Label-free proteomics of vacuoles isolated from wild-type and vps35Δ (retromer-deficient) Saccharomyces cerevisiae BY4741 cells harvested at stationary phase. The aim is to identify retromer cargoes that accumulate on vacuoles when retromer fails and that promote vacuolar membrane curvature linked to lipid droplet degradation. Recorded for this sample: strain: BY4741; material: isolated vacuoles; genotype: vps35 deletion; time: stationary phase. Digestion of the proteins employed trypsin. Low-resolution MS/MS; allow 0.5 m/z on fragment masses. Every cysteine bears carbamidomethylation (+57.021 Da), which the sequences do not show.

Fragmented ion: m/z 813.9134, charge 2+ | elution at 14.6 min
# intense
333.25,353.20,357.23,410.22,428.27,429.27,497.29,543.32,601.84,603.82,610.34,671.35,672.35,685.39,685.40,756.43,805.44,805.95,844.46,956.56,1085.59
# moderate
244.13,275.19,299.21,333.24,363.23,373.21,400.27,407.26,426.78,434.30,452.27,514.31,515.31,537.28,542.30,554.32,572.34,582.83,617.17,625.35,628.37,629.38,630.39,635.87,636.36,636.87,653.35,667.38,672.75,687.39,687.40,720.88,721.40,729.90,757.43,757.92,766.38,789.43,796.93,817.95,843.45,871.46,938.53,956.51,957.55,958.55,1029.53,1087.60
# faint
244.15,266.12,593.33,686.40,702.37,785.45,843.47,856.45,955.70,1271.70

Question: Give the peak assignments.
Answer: 333.25 y3 | 434.30 y4 | 628.37 y6 | 685.40 y7 | 756.43 y8 | 843.45 y9 | 956.56 y10 | 1085.59 y11 | 543.32 y11^2 | 635.87 y13^2 | 357.23 b3 | 428.27 b4 | 542.30 b5 | 671.35 b6 | 871.46 b8 | 554.32 y5-NH3 | 667.38 y7-H2O | 938.53 y10-H2O | 410.22 b4-H2O | 653.35 b6-H2O | 766.38 b7-H2O | 400.27 a4 | 514.31 a5 | 672.35 b6 13C | 686.40 y7 13C | 957.55 y10 13C

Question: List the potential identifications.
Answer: LGWANELSAGGHTVSK (prob. 99%)

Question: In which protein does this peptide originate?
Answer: A-factor-processing enzyme (STE23, Q06010), residues 363 to 378.

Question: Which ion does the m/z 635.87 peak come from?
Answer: What appears at m/z 635.87 is y13^2, namely the last 13 residues (ANELSAGGHTVSK), charge 2+.

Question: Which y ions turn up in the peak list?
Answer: y3, y4, y6, y7, y8, y9, y10, y11 and y13.

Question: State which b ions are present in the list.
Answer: b3, b4, b5, b6 and b8.